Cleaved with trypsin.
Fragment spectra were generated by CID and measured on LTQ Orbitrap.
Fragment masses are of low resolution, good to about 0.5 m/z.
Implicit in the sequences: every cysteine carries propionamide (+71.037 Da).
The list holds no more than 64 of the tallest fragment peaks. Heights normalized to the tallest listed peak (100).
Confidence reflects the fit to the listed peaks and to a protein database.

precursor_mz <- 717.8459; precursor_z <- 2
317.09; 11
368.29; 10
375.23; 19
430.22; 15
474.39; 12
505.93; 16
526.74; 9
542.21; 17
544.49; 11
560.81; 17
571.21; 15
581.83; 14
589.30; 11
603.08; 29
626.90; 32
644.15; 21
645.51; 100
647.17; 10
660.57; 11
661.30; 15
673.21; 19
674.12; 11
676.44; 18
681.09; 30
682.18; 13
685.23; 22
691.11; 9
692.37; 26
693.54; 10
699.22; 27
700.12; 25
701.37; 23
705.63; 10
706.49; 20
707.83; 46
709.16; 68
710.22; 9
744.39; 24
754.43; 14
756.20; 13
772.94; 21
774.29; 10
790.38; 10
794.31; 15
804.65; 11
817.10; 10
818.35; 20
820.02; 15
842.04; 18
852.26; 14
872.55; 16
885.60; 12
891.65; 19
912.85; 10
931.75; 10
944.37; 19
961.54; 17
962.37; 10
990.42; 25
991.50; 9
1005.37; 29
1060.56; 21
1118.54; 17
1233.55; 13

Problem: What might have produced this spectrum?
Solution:
1) NSDLNFVGNVEAR, high

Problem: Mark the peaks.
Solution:
- b3, 317.09
- y3, 375.23
- b4, 430.22
- y4, 474.39
- y6, 645.51
- parent-H2O²⁺, 709.16
- y7, 744.39
- b7, 790.38
- y8, 891.65
- b9-NH3, 944.37
- b9, 961.54
- b9+i, 962.37
- y9, 1005.37
- b10, 1060.56
- y10, 1118.54
- y11, 1233.55

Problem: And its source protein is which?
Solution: Phosphate acyltransferase (plsX, A0A4P9CF13), residues 199 to 211.